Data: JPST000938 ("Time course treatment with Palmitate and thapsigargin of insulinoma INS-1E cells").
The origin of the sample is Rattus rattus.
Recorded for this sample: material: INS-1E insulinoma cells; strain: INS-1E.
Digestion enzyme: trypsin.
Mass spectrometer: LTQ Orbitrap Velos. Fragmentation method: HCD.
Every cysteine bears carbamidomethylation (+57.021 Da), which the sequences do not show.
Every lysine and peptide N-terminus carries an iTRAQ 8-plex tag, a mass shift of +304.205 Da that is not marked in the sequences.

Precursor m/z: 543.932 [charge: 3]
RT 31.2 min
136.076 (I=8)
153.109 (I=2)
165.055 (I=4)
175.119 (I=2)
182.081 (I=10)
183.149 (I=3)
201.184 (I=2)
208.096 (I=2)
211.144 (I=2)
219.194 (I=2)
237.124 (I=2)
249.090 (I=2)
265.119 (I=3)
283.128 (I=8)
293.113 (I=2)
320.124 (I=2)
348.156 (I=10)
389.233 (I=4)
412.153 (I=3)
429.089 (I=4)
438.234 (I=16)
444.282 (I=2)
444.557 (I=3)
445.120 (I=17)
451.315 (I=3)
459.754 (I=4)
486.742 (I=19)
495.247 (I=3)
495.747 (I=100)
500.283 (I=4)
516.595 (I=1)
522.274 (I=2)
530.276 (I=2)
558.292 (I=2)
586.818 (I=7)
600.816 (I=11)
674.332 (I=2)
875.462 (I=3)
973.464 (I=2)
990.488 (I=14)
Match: RQNGDDPLM[+15.9949]TY - 99%
PTMs: oxidation on M9
Theoretical neutral mass: 1628.7771 Da
Share of listed intensity explained: 71%
Bond coverage: 5 of 10
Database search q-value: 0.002
Precursor neutral mass: 1628.774 Da
Cleavage: one end was not made by the enzyme
Order taken from the database: R1-D5, P7-L8
Annotated peaks: 136.08 = Imm-Y | 182.08 = y1+ | 183.15 = PL-CO internal | 211.14 = PL internal | 249.09 = M[+15.9949]T internal | 265.12 = y2-H2O+ | 283.13 = y2+ | 412.15 = y3-H2O+ | 438.23 = b5++ | 486.74 = b6-H2O++ | 495.75 = b6++ | 600.82 = b8++ | 674.33 = b9++ | 875.46 = b5+ | 973.46 = b6-NH3+ | 990.49 = b6+